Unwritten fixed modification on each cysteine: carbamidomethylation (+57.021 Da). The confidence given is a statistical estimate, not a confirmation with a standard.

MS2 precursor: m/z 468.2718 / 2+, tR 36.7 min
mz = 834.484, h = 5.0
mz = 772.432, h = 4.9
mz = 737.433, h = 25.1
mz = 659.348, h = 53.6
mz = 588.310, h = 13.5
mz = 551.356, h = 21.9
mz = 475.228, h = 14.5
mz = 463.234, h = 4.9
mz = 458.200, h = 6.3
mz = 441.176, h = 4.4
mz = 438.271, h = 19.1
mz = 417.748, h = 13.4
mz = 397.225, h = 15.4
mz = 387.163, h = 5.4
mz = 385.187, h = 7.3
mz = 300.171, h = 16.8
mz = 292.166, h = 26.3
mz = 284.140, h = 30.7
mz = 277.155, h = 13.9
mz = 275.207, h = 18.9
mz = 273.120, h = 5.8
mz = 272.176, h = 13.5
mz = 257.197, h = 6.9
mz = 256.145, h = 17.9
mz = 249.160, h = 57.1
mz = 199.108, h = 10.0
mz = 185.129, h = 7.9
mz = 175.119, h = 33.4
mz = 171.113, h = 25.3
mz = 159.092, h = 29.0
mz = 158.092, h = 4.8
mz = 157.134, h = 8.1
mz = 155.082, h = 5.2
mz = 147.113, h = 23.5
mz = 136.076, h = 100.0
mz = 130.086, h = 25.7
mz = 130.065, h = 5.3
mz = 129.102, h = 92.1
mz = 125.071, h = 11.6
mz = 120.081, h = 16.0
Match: TPWLYKK
Certainty: 99%
Modified residues: none
Calculated mass: 934.5276 Da
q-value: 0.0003
Order not shown by the fragments: none
Explained peaks: 129.102 (y1-H2O+), 130.086 (y1-NH3+), 136.076 (imm(Y)), 147.113 (y1+), 159.092 (imm(W)), 171.113 (a2+), 199.108 (b2+), 257.197 (y2-H2O+), 275.207 (y2+), 385.187 (b3+), 397.225 (internal PWL), 417.748 (y6++), 438.271 (y3+), 463.234 (internal WLY), 551.356 (y4+), 737.433 (y5+), 834.484 (y6+)

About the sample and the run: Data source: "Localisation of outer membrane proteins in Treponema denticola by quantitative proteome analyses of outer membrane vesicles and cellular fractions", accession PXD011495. The sample originates from Treponema denticola ATCC 35405. SDS-PAGE for 6 min, in-gel trypsin digestion, Orbitrap (Q Exactive) LC-MS/MS, label-free quantification with MaxQuant. The sample: strain: ATCC 35405. The protease used was trypsin. Fragmentation: HCD; instrument: Q Exactive.